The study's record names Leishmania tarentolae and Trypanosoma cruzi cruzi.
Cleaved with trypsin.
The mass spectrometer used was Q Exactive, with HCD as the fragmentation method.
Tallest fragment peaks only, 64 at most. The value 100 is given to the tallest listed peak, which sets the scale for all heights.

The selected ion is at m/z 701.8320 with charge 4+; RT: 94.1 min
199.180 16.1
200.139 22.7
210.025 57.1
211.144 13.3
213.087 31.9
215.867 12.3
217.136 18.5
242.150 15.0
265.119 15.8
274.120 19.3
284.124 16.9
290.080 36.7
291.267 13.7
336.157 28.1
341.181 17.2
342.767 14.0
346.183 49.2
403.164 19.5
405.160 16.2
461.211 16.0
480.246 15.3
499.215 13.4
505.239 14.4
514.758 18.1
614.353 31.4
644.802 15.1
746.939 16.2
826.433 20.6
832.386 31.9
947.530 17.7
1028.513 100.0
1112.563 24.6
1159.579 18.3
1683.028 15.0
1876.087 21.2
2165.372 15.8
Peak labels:
346.183 → y(3)
461.211 → y(4)
832.386 → y(7)
1028.513 → y(9)
514.758 → y(9)(2+)
644.802 → y(11)(2+)
200.139 → b(2)
614.353 → b(6)
826.433 → b(8)
1112.563 → b(12)
284.124 → internal-PDA
403.164 → internal-LC(cam)E
405.160 → internal-MLC(cam)
499.215 → internal-PDASGA
Peptide: AKEVSVPDASGAMLC(cam)EMPVENKDGNR [90%]
Mods: carbamidomethylation on C15 | Theoretical neutral mass: 2803.2939 Da | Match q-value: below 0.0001 | Measured neutral mass: 2803.299 Da